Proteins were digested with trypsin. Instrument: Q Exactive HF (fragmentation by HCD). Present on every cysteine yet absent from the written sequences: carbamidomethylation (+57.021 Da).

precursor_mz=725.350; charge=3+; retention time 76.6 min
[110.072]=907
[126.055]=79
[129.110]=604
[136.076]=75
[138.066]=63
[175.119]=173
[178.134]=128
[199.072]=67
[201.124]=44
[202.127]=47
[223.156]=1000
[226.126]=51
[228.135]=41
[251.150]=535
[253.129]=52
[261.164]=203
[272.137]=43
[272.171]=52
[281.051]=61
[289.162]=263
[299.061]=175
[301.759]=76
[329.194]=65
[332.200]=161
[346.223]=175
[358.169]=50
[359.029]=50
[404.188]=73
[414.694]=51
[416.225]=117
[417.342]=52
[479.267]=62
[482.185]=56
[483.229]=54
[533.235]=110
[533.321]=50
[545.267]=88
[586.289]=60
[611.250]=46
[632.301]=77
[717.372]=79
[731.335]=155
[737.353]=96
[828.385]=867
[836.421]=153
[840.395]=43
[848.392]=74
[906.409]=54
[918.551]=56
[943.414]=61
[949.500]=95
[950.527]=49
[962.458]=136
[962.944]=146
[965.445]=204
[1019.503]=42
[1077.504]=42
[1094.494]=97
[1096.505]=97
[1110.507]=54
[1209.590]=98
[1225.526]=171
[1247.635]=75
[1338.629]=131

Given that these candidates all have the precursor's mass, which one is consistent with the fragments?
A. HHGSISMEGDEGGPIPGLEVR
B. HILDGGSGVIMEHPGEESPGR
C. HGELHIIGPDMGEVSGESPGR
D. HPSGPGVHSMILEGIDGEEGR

The answer is B, HILDGGSGVIMEHPGEESPGR. For the b and y ions, the match counts are 2 for A, 20 for B, 4 for C and 1 for D.

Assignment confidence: 0.99
Interpreted peaks:
223.156 → a2
110.072 → Imm-H
828.385 → y8
251.150 → b2
965.445 → y9
346.223 → b3-H2O
175.119 → y1
1225.526 → y11
731.335 → y7
836.421 → b9
962.944 → b19-H2O++
962.458 → y19++
1338.629 → y12
416.225 → y4
1209.590 → b12
1094.494 → y10
737.353 → b8
949.500 → b10
545.267 → y5
848.392 → y17++
329.194 → y3
479.267 → b4
483.229 → y9++
414.694 → y8++